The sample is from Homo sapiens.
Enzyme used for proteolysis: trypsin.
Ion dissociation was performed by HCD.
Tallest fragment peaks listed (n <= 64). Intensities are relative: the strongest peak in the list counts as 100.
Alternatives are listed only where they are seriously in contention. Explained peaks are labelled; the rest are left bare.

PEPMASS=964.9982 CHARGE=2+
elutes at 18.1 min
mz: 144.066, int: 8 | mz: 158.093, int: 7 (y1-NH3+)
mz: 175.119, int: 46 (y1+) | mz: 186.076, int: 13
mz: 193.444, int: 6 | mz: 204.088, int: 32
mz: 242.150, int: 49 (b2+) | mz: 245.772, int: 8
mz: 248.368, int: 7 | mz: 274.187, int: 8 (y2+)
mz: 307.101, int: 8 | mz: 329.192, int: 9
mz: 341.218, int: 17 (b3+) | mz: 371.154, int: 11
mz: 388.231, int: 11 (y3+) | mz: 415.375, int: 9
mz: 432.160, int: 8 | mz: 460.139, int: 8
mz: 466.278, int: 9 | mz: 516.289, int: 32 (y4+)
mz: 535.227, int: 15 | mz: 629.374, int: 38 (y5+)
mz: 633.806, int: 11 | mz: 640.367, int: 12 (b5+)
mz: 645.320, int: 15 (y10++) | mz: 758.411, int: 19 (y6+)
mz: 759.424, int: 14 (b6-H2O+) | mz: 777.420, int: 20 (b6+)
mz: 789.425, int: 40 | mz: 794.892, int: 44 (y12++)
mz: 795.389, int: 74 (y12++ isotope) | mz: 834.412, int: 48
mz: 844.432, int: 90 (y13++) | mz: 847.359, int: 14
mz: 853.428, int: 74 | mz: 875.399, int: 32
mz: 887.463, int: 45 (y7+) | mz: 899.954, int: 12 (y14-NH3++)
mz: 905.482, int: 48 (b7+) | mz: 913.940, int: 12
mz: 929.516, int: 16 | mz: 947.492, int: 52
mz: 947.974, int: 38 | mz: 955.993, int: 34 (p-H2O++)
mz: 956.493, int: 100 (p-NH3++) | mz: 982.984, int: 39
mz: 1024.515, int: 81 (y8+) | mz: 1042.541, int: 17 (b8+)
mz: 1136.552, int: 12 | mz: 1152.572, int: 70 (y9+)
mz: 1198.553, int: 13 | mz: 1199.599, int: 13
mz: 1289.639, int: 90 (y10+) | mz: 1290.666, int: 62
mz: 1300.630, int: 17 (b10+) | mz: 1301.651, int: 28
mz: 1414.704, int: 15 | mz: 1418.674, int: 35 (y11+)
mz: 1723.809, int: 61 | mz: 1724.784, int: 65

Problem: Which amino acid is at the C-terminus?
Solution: R, arginine.

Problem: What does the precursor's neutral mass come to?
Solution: Neutral mass: 1927.982 Da; formula: (m/z − 1.00728) × 2.

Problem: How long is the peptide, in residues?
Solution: Residues: 15.

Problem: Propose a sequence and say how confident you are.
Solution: LQVK[Acetyl]EHQHEEIQNVR, very high, 99%

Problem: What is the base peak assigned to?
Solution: m/z 956.493 is identified as p-NH3++, representing the whole peptide after loss of ammonia.

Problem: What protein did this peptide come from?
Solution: Atlastin-3 (ATL3, Q6DD88), residues 236 to 250.

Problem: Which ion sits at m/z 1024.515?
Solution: Identity of m/z 1024.515: y8+ - the last 8 residues (HEEIQNVR), charge 1+.